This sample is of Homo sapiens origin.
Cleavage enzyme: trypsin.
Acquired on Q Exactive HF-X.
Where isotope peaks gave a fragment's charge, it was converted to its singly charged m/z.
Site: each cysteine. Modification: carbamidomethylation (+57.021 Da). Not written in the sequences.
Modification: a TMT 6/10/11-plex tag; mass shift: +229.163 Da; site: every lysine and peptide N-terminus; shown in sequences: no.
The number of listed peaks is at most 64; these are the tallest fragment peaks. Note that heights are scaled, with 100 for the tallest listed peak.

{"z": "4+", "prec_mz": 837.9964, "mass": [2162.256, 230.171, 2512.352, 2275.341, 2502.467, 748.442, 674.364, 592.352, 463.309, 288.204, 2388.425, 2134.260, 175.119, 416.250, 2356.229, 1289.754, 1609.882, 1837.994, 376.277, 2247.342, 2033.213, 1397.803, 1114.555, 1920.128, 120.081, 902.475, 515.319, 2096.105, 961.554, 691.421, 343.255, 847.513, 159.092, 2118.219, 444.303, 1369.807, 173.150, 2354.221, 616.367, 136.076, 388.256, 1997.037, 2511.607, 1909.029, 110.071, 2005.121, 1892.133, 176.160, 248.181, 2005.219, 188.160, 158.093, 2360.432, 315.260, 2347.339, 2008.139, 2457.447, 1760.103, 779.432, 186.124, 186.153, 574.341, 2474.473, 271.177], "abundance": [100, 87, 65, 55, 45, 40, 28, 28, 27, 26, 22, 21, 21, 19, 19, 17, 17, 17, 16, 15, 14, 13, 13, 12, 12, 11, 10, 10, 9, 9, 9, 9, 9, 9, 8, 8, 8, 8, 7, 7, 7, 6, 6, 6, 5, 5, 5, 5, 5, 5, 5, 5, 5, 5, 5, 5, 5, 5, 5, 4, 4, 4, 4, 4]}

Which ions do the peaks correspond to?
y1 +K (376.277), y2 +S (463.309), y3 +E (592.352), y4 +V (691.421), y5 +G (748.442), y6 +V (847.513), y7 +N (961.554), b1 +L (343.255), b2 +T (444.303), b7 (1289.754), b9 +KL (1760.103), b10 +C (1920.128), b11 +L (2033.213), b12 +E (2162.256), b13 +L (2275.341), b14 +L (2388.425), b15 +N (2502.467), y3-H2O (574.341), a1 (315.260), a10 (1892.133), a11 (2005.219), a12 (2134.260), a13 (2247.342), a14 (2360.432), a15 (2474.473), F immonium (120.081), whole tag (230.171)

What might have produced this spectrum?
LTPEKFDKLCLELLNVGVESK - 99%

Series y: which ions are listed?
y1, y2, y3, y4, y5, y6 and y7.